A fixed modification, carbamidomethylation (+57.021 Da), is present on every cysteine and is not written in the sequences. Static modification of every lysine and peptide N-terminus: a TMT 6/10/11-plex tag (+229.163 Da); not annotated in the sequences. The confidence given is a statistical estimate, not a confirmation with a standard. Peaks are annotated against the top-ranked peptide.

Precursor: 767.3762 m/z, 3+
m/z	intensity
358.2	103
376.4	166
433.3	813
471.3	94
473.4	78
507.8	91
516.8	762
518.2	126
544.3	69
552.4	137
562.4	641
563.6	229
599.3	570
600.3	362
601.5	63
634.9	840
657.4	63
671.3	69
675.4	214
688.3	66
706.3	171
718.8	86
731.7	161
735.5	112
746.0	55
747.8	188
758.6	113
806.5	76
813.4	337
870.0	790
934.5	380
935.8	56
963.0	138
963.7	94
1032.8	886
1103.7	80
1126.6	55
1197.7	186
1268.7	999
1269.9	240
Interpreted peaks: 358.2 y(1)-H2O+ | 376.4 y(1)+ | 433.3 y(2)+ | 516.8 y(7)++ | 552.4 y(8)++ | 562.4 y(3)+ or b(3)+ | 599.3 b(9)++ | 634.9 b(10)++ | 657.4 y(4)-H2O+ | 675.4 y(4)+ | 688.3 b(5)-H2O+ | 706.3 b(5)+ | 747.8 b(12)++ | 806.5 y(5)+ | 813.4 b(13)++ | 870.0 y(14)++ or b(14)++ | 934.5 b(15)++ | 963.0 b(16)++ | 1032.8 y(7)+ | 1103.7 y(8)+ | 1126.6 b(8)+ | 1197.7 b(9)+ | 1268.7 b(10)+ | 1269.9 b(10)+ M+1
Call: TACGSPCYAAPEMIEGK (confidence 99%)
Modified residues: only the fixed ones; Molecular formula: C92[13C]8H160N22[15N]2O31S3; Theoretical neutral mass: 2299.1053 Da; Precursor mass error: +0.7 ppm; Share of listed intensity explained: 83%; Cleavages seen: 8 of 16; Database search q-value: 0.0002; Protein: non-specific serine/threonine protein kinase (PAPYR_10385, A0ABQ8UBR8); Residues: 194-210; Organism: Paratrimastix pyriformis; Order not fixed by the main ion series: T1-S5, P6-Y8, P11-E12, I14-E15

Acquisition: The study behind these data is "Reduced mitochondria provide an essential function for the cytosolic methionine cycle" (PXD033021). Sample organism: Paratrimastix pyriformis. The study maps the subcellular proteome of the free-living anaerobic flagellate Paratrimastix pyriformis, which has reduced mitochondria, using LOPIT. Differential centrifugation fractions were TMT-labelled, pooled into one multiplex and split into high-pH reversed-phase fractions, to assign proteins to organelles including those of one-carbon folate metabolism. Enzyme used for proteolysis: trypsin. The instrument was Orbitrap Fusion, and the fragmentation method was CID. Fragment masses are of low resolution, good to about 0.5 m/z.